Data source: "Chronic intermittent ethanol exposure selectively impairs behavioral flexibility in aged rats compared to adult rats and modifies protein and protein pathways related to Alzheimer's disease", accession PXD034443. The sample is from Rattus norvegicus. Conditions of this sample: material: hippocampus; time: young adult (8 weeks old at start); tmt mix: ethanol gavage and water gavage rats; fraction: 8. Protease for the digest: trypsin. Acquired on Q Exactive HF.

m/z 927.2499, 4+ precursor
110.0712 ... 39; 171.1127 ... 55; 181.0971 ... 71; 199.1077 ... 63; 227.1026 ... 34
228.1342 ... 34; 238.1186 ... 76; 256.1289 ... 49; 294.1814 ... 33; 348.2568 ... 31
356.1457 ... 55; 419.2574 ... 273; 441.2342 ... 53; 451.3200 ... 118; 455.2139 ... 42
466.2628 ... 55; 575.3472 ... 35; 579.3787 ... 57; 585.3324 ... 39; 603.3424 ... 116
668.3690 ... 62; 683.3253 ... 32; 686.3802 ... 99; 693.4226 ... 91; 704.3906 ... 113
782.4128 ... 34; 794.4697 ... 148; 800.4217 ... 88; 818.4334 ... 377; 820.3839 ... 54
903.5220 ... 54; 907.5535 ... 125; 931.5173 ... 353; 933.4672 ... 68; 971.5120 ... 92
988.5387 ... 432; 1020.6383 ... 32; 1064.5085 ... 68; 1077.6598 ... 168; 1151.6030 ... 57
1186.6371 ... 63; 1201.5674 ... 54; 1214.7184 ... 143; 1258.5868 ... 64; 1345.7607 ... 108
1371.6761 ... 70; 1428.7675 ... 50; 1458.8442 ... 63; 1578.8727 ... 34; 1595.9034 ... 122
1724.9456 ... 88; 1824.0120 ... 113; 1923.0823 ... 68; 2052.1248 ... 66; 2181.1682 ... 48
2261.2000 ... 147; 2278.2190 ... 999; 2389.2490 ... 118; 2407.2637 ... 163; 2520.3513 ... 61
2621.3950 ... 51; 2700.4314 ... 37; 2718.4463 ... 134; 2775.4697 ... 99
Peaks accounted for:
  451.3200 y(1)
  579.3787 y(2)
  693.4226 y(3)
  794.4697 y(4)
  907.5535 y(5)
  1020.6383 y(6)
  1077.6598 y(7)
  1214.7184 y(8)
  1345.7607 y(9)
  1458.8442 y(10)
  1595.9034 y(11)
  1724.9456 y(12)
  1824.0120 y(13)
  1923.0823 y(14)
  2052.1248 y(15)
  2181.1682 y(16)
  2278.2190 y(17)
  2407.2637 y(18)
  2520.3513 y(19)
  2621.3950 y(20)
  2718.4463 y(21)
  2775.4697 y(22)
  419.2574 b(1)
  603.3424 b(3)
  704.3906 b(4)
  818.4334 b(5)
  931.5173 b(6)
  988.5387 b(7)
  1186.6371 b(9)
  1428.7675 b(11)
  971.5120 b(24)^3
  1578.8727 y(11)-17
  2261.2000 y(17)-17
  2389.2490 y(18)-18
  2700.4314 y(21)-18
  585.3324 b(3)-18
  686.3802 b(4)-18
  800.4217 b(5)-18
  575.3472 a(3)
  903.5220 a(6)
  171.1127 internal LG
  181.0971 internal PT-18
  199.1077 internal PT
  227.1026 internal EP
  228.1342 internal NL
  238.1186 internal GPT-18
  256.1289 internal GPT
  356.1457 internal EPE
  441.2342 internal PTLE
  455.2139 internal PEEV
  683.3253 internal PEEVVE
  110.0712 Imm-H
Best candidate: (tmtpro)-NPSTNLGPTLEPEEVVEHLMHGILTNQK(tmtpro)
Confidence: 99%
Modified residues: a TMTpro tag on the N-terminus and a TMTpro tag on K28; Explained intensity: 90%; Cleavages seen: 26 of 27; From protein: Estradiol 17-beta-dehydrogenase 11 (Hsd17b11, Q6AYS8); Residues: 228-255; Observed mass: 3704.970 Da; Stretches of unproven order: P2-S3